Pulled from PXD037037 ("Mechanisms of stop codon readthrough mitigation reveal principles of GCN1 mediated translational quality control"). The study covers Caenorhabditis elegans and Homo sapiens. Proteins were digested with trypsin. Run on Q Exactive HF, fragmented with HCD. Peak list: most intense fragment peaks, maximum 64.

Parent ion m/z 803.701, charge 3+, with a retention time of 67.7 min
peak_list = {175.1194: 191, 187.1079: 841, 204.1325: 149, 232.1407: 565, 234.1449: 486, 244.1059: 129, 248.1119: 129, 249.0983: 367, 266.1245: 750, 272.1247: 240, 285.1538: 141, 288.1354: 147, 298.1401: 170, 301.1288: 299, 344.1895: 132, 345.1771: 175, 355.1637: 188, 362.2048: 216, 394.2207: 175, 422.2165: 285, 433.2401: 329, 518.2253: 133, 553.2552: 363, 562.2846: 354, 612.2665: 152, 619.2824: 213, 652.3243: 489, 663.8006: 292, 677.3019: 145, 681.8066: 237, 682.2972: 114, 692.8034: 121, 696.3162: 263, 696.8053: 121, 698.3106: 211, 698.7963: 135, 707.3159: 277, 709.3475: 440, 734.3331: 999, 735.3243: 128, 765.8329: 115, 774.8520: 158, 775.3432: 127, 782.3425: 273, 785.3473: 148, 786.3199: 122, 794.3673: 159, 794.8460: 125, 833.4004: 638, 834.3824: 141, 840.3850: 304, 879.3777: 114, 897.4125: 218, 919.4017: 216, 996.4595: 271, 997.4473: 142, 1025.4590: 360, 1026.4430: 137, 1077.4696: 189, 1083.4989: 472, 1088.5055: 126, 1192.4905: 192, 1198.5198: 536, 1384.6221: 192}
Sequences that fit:
1. HQGVMVGMGQK[Carboxymethyl]DSYVGDEAQSK (75%)
Fragment matches: y2+ at 234.1449 | b2-H2O+ at 248.1119 | b2-NH3+ at 249.0983 | b2+ at 266.1245 | int. VGD at 272.1247 | int. QGV at 285.1538 | int. GVM at 288.1354 | y3-H2O+ at 344.1895 | y3-NH3+ at 345.1771 | y3+ at 362.2048 | a4+ at 394.2207 | b4+ at 422.2165 | y4+ at 433.2401 | b5+ at 553.2552 | y5+ at 562.2846 | b6+ at 652.3243 | b12++ at 663.8006 | y6+ at 677.3019 | y12++ at 692.8034 | y19+++ at 696.3162 | b13-H2O++ at 698.3106 | b13-NH3++ at 698.7963 | b13++ at 707.3159 | b7+ at 709.3475 | y7+ at 734.3331 | y14++ at 785.3473 | y8+ at 833.4004 | b8+ at 840.3850 | y16++ at 879.3777 | b9+ at 897.4125 | y9+ at 996.4595 | b10+ at 1025.4590 | y10+ at 1083.4989 | y11+ at 1198.5198 | y12+ at 1384.6221